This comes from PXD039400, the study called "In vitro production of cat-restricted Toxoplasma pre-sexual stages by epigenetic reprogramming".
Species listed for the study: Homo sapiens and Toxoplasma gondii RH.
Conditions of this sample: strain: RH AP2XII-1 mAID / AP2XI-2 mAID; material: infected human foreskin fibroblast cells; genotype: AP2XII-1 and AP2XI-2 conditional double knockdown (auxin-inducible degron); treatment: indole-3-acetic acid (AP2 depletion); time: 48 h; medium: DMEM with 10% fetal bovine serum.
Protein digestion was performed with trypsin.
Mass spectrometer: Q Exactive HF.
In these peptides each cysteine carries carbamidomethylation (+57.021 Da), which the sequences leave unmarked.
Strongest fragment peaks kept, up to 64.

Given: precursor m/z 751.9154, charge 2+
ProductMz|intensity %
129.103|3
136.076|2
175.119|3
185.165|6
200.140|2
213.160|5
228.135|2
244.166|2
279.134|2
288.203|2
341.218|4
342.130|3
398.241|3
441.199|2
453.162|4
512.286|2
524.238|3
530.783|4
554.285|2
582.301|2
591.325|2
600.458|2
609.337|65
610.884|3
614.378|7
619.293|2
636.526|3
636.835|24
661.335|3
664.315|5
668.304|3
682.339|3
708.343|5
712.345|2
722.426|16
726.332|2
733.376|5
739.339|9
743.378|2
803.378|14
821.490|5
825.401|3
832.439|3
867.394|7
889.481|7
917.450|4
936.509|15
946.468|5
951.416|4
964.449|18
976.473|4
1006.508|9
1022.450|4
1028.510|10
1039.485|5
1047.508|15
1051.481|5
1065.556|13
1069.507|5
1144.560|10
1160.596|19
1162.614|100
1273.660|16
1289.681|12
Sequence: IVQPEDVLPGGPGPK
Conf.: high
Could also be: none close
Modifications: none; Formula: C68H111N17O21; Matched intensity: 55%; Cleavages seen: 10 of 14; Protein: Putative transmembrane protein (TGRH88_084900, A0A7J6KH93); Residues: 184-198; Order not shown by the fragments: I1-V2, P12-G13, P14-K15
What each peak is: 244.166: y2, 398.241: y4, 512.286: y6, 609.337: y7, 722.426: y8, 821.490: y9, 936.509: y10, 1065.556: y11, 1162.614: y12, 213.160: b2, 341.218: b3, 682.339: b6, 129.103: y1-H2O, 1273.660: y13-NH3, 636.835: y13-H2O²⁺, 185.165: a2, 200.140: int VQ-CO, 228.135: int VQ, 342.130: int PED, 441.199: int PEDV, 554.285: int PEDVL